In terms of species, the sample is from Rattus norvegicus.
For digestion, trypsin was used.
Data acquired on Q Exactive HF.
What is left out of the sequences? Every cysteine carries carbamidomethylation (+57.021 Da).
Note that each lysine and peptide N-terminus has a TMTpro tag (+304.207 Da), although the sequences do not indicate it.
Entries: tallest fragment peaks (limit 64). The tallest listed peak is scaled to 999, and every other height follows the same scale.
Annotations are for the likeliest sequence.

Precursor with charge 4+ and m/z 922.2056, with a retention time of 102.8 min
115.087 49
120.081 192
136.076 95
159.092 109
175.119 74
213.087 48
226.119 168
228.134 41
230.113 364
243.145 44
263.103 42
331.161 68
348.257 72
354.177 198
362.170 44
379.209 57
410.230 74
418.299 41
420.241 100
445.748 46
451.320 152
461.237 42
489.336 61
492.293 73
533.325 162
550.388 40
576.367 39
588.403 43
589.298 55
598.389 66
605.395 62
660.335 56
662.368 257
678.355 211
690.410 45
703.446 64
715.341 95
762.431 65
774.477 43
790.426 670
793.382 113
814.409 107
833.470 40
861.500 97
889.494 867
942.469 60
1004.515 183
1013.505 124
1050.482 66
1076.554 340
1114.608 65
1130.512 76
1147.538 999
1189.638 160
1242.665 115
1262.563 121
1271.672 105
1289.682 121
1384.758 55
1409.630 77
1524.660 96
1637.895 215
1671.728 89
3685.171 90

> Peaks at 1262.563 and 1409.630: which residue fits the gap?
The observed gap, 147.067, agrees with the residue mass of phenylalanine (F), 147.068.

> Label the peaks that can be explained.
120.081 → immonium F
136.076 → immonium Y
175.119 → y1
213.087 → int(DP)
226.119 → int(PQ)
228.134 → int(QV)
263.103 → int(FD)
354.177 → int(PQQ)
362.170 → int(PTY)
379.209 → y3
420.241 → b1
461.237 → int(PTYV)
492.293 → y4
533.325 → b2
589.298 → int(PTYVQ)
660.335 → int(PTYVQA)
662.368 → b3
678.355 → y6
715.341 → int(PQQPTY)
762.431 → a4
790.426 → b4
793.382 → y7
861.500 → a5
889.494 → b5
1050.482 → y9
1114.608 → b7
1130.512 → y10-17
1147.538 → y10
1242.665 → b8
1262.563 → y11
1409.630 → y12
1524.660 → y13
1671.728 → y14

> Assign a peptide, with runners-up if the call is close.
DIEQVPQQPTYVQALFDFDPQEDGELGFR, 99%

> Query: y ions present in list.
y1, y3, y4, y6, y7, y9, y10, y11, y12, y13 and y14.

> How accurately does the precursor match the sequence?
The error is +0.7 ppm, given a calculated m/z of 922.2050.

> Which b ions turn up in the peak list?
b1, b2, b3, b4, b5, b7 and b8.

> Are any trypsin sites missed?
Missed cleavages: none.